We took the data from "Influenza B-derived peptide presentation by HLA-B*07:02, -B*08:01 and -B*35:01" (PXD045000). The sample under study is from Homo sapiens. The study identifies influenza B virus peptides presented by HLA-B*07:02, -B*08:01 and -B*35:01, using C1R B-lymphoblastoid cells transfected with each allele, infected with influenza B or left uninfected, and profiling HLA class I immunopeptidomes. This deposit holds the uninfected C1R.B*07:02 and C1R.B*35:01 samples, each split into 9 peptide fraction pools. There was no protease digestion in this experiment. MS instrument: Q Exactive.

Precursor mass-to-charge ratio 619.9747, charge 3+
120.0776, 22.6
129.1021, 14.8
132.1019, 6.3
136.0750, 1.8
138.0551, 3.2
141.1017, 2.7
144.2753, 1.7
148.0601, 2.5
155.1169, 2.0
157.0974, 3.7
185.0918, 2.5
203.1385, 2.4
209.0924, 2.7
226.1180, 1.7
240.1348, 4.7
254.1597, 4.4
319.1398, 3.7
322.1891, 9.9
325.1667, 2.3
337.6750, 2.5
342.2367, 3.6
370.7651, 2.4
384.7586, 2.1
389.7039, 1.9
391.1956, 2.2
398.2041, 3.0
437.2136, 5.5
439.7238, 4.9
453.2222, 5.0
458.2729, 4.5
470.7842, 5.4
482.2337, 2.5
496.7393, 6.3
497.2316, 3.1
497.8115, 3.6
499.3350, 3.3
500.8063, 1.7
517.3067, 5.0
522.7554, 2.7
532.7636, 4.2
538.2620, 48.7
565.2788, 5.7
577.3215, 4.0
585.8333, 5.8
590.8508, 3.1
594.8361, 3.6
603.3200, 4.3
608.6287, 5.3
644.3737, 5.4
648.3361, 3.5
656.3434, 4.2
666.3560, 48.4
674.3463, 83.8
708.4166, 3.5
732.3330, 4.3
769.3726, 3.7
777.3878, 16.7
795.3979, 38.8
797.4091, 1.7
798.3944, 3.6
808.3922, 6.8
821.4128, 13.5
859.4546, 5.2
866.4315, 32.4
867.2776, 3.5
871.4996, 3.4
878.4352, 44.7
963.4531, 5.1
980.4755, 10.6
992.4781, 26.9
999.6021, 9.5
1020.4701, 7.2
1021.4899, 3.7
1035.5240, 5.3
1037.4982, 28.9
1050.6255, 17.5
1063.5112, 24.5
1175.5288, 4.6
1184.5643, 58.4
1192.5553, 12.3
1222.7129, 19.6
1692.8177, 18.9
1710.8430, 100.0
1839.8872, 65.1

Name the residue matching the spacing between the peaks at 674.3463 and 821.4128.
A gap of 147.0665 fits phenylalanine (F), residue mass 147.0684.

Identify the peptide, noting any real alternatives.
SRLTTDFGNAEKTDRF (confident, 99%)

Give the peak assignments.
319.1398 → internal FGN
322.1891 → y2
325.1667 → y5-NH3++
337.6750 → b6++
398.2041 → y6++
437.2136 → y3
439.7238 → b8++
458.2729 → b4
482.2337 → y8-NH3++
496.7393 → b9++
538.2620 → y4
648.3361 → y5-H2O
656.3434 → b6-H2O
666.3560 → y5
674.3463 → b6
777.3878 → y6-H2O
795.3979 → y6
821.4128 → b7
866.4315 → y7
878.4352 → b8
963.4531 → y8-NH3
980.4755 → y8
992.4781 → b9
1020.4701 → y9-NH3
1035.5240 → a10
1037.4982 → y9
1063.5112 → b10
1175.5288 → b11-NH3
1184.5643 → y10
1192.5553 → b11
1692.8177 → b15

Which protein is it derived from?
Transferrin receptor protein 1 (TFRC, P02786), residues 654 to 669.

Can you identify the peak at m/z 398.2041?
m/z 398.2041 = y6++; the last 6 residues (EKTDRF), charge 2+.

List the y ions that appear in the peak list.
y2, y3, y4, y5, y6, y7, y8, y9 and y10.